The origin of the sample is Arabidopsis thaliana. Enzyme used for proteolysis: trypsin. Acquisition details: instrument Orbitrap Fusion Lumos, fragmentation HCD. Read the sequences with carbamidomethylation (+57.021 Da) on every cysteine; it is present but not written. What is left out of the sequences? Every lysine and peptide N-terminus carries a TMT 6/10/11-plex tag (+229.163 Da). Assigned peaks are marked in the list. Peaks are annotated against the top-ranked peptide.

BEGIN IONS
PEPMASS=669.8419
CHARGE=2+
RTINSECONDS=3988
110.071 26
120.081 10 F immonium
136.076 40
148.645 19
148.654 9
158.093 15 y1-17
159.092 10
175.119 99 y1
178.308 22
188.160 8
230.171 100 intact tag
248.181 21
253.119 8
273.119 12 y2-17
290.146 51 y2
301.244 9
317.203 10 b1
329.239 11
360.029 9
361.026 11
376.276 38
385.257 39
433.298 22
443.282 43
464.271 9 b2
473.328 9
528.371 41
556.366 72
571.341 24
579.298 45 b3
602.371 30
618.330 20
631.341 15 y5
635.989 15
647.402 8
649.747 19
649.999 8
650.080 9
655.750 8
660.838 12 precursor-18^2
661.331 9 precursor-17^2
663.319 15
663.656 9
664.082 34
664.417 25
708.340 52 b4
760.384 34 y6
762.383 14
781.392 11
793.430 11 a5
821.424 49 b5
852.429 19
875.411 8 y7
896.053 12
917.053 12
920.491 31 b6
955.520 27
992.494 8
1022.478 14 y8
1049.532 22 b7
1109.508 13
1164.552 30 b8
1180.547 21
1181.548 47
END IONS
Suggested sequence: SFDELVEDR
Conf.: 99%
Alternatives: n/a
Theoretical neutral mass: 1337.6666 Da
Error: +2.0 ppm
Matched intensity: 42%
Bonds covered: 8 of 8
Protein match: Eukaryotic aspartyl protease family protein (At3g51350, F4J3C0)
Protein positions: 347-355
Protein's organism: Arabidopsis thaliana
Neutral mass: 1337.669 Da
Residues the ladder does not order: none